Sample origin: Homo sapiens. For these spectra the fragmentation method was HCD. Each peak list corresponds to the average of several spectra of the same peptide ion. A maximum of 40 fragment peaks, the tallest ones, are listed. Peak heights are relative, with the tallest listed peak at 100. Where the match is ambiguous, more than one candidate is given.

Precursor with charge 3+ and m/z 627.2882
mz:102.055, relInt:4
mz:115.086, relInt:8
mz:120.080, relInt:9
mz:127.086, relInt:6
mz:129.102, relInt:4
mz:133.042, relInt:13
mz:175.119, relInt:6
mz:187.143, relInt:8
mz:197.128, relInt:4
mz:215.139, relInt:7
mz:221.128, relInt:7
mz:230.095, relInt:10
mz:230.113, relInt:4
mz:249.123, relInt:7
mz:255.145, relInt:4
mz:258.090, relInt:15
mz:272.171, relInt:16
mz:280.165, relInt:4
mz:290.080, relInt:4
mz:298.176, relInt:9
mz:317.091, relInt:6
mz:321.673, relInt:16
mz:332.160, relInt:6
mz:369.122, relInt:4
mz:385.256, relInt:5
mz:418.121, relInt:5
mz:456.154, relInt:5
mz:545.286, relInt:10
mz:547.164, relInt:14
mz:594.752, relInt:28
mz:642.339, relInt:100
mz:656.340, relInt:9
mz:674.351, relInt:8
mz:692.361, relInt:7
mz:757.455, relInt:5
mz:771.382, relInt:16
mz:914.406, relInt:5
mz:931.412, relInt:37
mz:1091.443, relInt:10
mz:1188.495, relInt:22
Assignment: LTTFTQPC(+57.02)C(+57.02)EPC(+57.02)LPR
Certainty: very strong, 99%
Close rivals: none close
PTMs: carbamidomethylation on C8, carbamidomethylation on C9 and carbamidomethylation on C12
Elemental formula: C79H126N22O25S3
Fragment matches: 102.055 immonium E | 120.080 immonium F | 133.042 immonium C(cam) | 175.119 y1 | 187.143 a2 | 197.128 b2-H2O | 215.139 b2 | 221.128 internal TF-CO | 230.095 internal PC(+57.02)-CO | 230.113 internal TQ | 249.123 internal TF | 255.145 y2-NH3 | 258.090 internal PC(+57.02) | 272.171 y2 | 290.080 internal C(+57.02)E | 298.176 b3-H2O | 321.673 y5^2 | 385.256 y3 | 418.121 internal PC(+57.02)C(+57.02) | 545.286 y4 | 547.164 internal PC(+57.02)C(+57.02)E | 594.752 y9^2 | 642.339 y5 | 674.351 b6-H2O | 692.361 b6 | 771.382 y6 | 931.412 y7 | 1091.443 y8 | 1188.495 y9